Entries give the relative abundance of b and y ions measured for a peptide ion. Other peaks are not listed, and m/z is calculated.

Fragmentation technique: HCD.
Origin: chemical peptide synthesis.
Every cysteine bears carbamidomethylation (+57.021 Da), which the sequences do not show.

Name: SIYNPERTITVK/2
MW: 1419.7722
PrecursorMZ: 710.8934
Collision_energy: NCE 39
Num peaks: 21
147.113 56 y1
201.123 62 b2
246.181 18 y2
347.229 14 y3
364.187 12 b3
460.313 4 y4
472.282 12 y8^2
478.230 2 b4
529.304 3 y9^2
561.361 4 y5
588.306 2 b10^2
610.835 4 y10^2
717.462 15 y6
860.426 11 b7
943.557 100 y8
961.474 14 b8
1057.600 44 y9
1074.558 11 b9
1175.605 16 b10
1220.663 55 y10
1274.674 3 b11

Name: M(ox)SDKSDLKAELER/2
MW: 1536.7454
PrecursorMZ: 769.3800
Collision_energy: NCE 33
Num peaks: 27
175.119 43 y1
235.075 29 b2
304.162 6 y2
350.102 19 b3
417.246 25 y3
478.197 9 b4
530.785 4 y9^2
546.288 17 y4
561.261 2 b10^2
565.229 7 b5
594.833 53 y10^2
617.325 53 y5
652.346 25 y11^2
680.256 23 b6
695.862 27 y12^2
745.420 42 y6
793.340 8 b7
858.504 48 y7
921.435 6 b8
973.531 44 y8
992.472 3 b9
1060.563 100 y9
1121.514 3 b10
1188.658 21 y10
1303.685 12 y11
1363.641 5 b12
1390.717 7 y12

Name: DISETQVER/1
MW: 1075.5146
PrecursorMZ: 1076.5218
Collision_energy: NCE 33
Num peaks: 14
175.119 60 y1
229.118 10 b2
304.162 6 y2
316.150 7 b3
403.230 9 y3
445.193 10 b4
531.289 5 y4
546.241 12 b5
632.336 48 y5
674.299 9 b6
761.379 6 y6
773.368 10 b7
848.411 5 y7
961.495 100 y8

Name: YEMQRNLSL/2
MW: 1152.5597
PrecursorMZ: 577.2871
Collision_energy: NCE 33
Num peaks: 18
132.102 15 y1
219.134 27 y2
293.113 43 b2
332.218 1 y3
354.660 1 b5^2
411.682 7 b6^2
424.154 1 b3
431.234 1 y7^2
468.224 3 b7^2
511.740 1 b8^2
602.362 14 y5
708.313 7 b5
730.421 25 y6
822.356 32 b6
861.461 100 y7
935.440 15 b7
990.504 28 y8
1022.472 6 b8

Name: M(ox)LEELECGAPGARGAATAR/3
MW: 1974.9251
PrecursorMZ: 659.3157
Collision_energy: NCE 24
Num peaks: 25
175.119 1 y1
261.127 37 b2
347.204 1 y3
351.704 1 y7^2
387.222 1 y8^2
390.169 27 b3
415.733 1 y9^2
464.260 37 y10^2
499.778 5 y11^2
519.212 17 b4
528.289 23 y12^2
546.299 1 y6
608.304 49 y13^2
632.296 12 b5
672.826 83 y14^2
729.368 56 y15^2
744.334 1 b14^2
761.339 5 b6
773.438 1 y8
793.889 75 y16^2
858.410 100 y17^2
914.952 9 y18^2
921.369 1 b7
978.391 1 b8
1049.428 3 b9

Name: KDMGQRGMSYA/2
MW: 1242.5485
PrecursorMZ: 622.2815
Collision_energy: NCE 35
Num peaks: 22
244.129 55 b2
253.118 61 y2
340.150 7 y3
358.679 1 b6^2
375.170 17 b3
387.190 5 b7^2
452.710 19 b8^2
496.226 46 b9^2
500.721 1 y9^2
528.212 1 y5
560.250 7 b5
577.758 41 b10^2
684.313 11 y6
716.351 5 b6
773.372 4 b7
812.372 9 y7
869.393 52 y8
904.413 12 b8
991.445 13 b9
1000.434 89 y9
1115.461 100 y10
1154.508 2 b10

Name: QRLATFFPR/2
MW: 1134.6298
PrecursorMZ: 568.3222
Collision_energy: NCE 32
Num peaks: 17
175.119 39 y1
272.172 40 y2
285.167 30 b2
359.206 6 b6^2
398.251 4 b3
419.240 21 y3
469.288 5 b4
481.266 2 b8^2
504.293 12 y8^2
566.309 30 y4
570.336 13 b5
667.356 45 y5
717.404 50 b6
738.393 56 y6
851.477 100 y7
864.473 89 b7
961.525 13 b8

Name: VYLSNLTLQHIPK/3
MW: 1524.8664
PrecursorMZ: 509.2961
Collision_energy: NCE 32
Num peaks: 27
147.113 8 y1
244.166 100 y2
247.658 1 y4^2
263.139 43 b2
311.687 1 y5^2
357.250 13 y3
368.229 2 y6^2
376.223 3 b3
418.753 5 y7^2
463.255 1 b4
475.295 8 y8^2
494.309 10 y4
532.317 17 y9^2
575.833 49 y10^2
577.298 2 b5
585.319 1 b10^2
622.367 13 y5
632.375 53 y11^2
690.382 1 b6
690.388 1 b12^2
713.906 18 y12^2
735.451 21 y6
836.499 39 y7
949.583 11 y8
1063.626 7 y9
1150.658 14 y10
1263.742 1 y11

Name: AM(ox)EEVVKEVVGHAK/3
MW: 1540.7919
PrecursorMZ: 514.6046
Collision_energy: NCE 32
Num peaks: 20
147.113 30 y1
218.150 10 y2
219.080 16 b2
348.122 5 b3
355.209 8 y3
412.230 30 y4
434.256 25 y8^2
466.723 10 b8^2
477.165 6 b4
483.790 10 y9^2
511.299 42 y5
533.324 12 y10^2
576.233 9 b5
597.846 19 y11^2
610.367 24 y6
662.367 100 y12^2
735.885 32 y13^2
739.410 31 y7
867.505 12 y8
932.439 16 b8

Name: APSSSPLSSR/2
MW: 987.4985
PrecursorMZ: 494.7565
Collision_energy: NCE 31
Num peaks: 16
169.097 22 b2
175.119 4 y1
256.129 8 b3
262.151 2 y2
280.164 7 y5^2
323.680 2 y6^2
343.161 3 b4
349.183 8 y3
430.193 3 b5
459.238 100 y9^2
462.267 3 y4
559.320 46 y5
646.352 24 y6
733.384 37 y7
820.416 88 y8
917.469 6 y9

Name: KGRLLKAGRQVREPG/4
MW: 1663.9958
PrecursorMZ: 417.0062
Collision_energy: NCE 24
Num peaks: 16
173.092 3 y2
284.700 2 b5^2
327.554 3 b9^3
348.748 3 b6^2
366.544 3 y10^3
404.239 4 y11^3
449.746 5 y8^2
485.265 29 y9^2
493.967 1 y13^3
498.311 4 b13^3
512.974 100 y14^3
549.312 15 y10^2
568.393 4 b5
605.854 3 y11^2
662.396 1 y12^2
685.363 1 y6

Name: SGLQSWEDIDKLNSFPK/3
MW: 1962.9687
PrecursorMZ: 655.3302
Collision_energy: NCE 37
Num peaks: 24
145.061 12 b2
147.113 16 y1
244.166 100 y2
258.145 19 b3
386.203 3 b4
391.234 9 y3
417.248 3 y7^2
474.761 3 y8^2
478.266 7 y4
531.303 4 y9^2
588.817 6 y10^2
592.309 16 y5
653.338 7 y11^2
705.393 18 y6
746.378 4 y12^2
787.378 1 b14^2
789.894 9 y13^2
833.488 12 y7
853.923 1 y14^2
948.515 17 y8
1061.599 6 y9
1176.626 11 y10
1305.668 9 y11
1491.748 2 y12

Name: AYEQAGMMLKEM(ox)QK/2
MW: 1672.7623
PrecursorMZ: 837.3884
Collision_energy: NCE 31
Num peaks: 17
147.113 55 y1
235.108 71 b2
364.150 25 b3
422.207 16 y3
492.209 18 b4
551.249 23 y4
563.246 18 b5
655.817 52 y11^2
679.344 63 y5
720.338 78 y12^2
751.308 17 b7
792.428 47 y6
801.870 17 y13^2
923.469 49 y7
1054.509 20 y8
1111.531 100 y9
1182.568 69 y10

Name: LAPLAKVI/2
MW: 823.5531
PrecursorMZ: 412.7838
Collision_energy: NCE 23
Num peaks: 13
132.102 1 y1
185.128 7 b2
231.170 1 y2
282.181 1 b3
320.723 100 y6^2
356.242 2 y7^2
359.265 1 y3
395.265 1 b4
430.302 4 y4
543.386 3 y5
640.439 16 y6
693.466 1 b7
711.476 1 y7